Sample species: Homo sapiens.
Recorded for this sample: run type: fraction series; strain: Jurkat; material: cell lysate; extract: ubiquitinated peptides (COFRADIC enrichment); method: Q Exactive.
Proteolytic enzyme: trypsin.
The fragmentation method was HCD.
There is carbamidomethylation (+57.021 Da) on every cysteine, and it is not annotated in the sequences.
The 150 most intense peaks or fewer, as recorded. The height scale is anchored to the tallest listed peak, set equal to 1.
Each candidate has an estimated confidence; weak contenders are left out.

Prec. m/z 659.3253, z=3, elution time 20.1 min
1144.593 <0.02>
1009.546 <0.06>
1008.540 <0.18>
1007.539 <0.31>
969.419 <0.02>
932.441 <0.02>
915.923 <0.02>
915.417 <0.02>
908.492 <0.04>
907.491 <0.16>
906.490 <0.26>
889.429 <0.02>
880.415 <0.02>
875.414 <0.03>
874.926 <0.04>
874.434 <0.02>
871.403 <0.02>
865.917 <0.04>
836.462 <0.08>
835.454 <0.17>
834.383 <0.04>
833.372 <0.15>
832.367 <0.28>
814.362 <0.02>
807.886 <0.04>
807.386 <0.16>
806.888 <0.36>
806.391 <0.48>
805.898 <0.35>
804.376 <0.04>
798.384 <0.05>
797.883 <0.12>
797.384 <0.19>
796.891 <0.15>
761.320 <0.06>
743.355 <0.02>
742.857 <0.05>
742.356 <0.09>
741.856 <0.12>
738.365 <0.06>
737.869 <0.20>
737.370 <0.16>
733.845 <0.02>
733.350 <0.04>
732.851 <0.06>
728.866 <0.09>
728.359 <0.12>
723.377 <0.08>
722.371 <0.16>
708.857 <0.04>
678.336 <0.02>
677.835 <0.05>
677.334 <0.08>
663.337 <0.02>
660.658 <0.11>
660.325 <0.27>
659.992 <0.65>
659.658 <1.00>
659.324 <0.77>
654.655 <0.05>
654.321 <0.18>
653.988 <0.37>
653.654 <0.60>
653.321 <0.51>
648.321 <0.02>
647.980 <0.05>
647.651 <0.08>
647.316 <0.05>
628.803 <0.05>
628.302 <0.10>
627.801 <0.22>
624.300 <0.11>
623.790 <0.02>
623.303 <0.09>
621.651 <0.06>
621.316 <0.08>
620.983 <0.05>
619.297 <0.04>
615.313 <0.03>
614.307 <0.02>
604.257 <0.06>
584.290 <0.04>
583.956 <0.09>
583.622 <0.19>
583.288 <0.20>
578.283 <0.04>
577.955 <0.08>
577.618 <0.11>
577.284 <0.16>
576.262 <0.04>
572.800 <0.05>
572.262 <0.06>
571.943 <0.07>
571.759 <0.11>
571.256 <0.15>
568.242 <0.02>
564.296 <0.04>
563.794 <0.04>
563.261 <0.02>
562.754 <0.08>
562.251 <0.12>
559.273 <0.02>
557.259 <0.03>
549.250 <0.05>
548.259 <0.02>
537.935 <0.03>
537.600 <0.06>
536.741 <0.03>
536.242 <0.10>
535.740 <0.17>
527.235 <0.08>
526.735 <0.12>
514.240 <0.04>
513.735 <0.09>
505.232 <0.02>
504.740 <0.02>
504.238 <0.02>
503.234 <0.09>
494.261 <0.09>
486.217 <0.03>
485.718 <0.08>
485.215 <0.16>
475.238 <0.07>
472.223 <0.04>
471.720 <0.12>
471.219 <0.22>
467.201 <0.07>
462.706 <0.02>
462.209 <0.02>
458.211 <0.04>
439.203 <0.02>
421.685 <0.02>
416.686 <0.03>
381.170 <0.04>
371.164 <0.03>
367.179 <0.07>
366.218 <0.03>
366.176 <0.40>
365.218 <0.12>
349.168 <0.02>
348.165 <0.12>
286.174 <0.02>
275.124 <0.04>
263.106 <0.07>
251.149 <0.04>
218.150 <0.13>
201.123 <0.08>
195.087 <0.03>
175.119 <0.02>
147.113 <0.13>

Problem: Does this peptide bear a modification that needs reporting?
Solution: Modifications to report: none.

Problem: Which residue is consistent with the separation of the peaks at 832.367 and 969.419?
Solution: The gap is 137.052, which matches histidine (H), residue mass 137.059.

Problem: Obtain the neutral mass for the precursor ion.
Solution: That works out to 1974.954 Da: (m/z − 1.00728) × 3.

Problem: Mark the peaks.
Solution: y1 147.11, y2 218.15, y3 365.22, y4 494.26, y5 623.30, y6 722.37, y7 835.45, y8 906.49, y9 1007.54, y10 1144.59, y10(2+) 572.80, y13(2+) 708.86, y14(2+) 737.37, y15(2+) 805.90, y15(3+) 537.60, y16(2+) 874.43, y16(3+) 583.29, y17(3+) 620.98, b3 366.18, b4 503.23, b7(2+) 381.17, b8 832.37, b8(2+) 416.69, b9 969.42, b9(2+) 485.22, b10(2+) 535.74, b11(2+) 571.26, b12(2+) 627.80, b13(2+) 677.33, b14(2+) 741.86, y10-H2O(2+) 563.79, y14-H2O(2+) 728.36, y15-H2O(2+) 796.89, y16-NH3(2+) 865.92, b3-H2O 348.17, b8-H2O 814.36, b10-H2O(2+) 526.74, b11-H2O(2+) 562.25, b14-H2O(2+) 732.85, b16-NH3(2+) 871.40, a2 201.12, a4 475.24, a8 804.38, precursor-H2O(3+) 653.32, precursor(3+) 659.32, HG internal 195.09, LH internal 251.15, HH internal 275.12, TAL internal 286.17, b3-H2O 13C 349.17, y3 13C 366.22, b3 13C 367.18, b9(2+) 13C 485.72, b9(2+) 13C2 486.22, b4 13C 504.24, b10-H2O(2+) 13C 527.24, b10(2+) 13C 536.24, b10(2+) 13C2 536.74, y15(3+) 13C 537.94, b11-H2O(2+) 13C 562.75, b11-H2O(2+) 13C2 563.26, y10-H2O(2+) 13C 564.30, b11(2+) 13C 571.76, b11(2+) 13C2 572.26, y16(3+) 13C 583.62, y16(3+) 13C2 583.96, y16(3+) 13C3 584.29, y17(3+) 13C 621.32, y17(3+) 13C2 621.65, b12(2+) 13C 628.30, b12(2+) 13C2 628.80, precursor-H2O(3+) 13C 653.65, precursor-H2O(3+) 13C2 653.99, precursor-H2O(3+) 13C3 654.32, precursor(3+) 13C 659.66, precursor(3+) 13C2 659.99, precursor(3+) 13C3 660.33, b13(2+) 13C 677.84, b13(2+) 13C2 678.34, y6 13C 723.38, y14-H2O(2+) 13C 728.87, b14-H2O(2+) 13C 733.35, b14-H2O(2+) 13C2 733.85, y14(2+) 13C 737.87, y14(2+) 13C2 738.37, b14(2+) 13C 742.36, b14(2+) 13C2 742.86, b14(2+) 13C3 743.36, b8 13C 833.37, b8 13C2 834.38, y7 13C 836.46, y8 13C 907.49, y8 13C2 908.49, y9 13C 1008.54, y9 13C2 1009.55

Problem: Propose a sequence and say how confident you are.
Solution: DLHHGSNAHTALVEEFAK
Match probability: 99%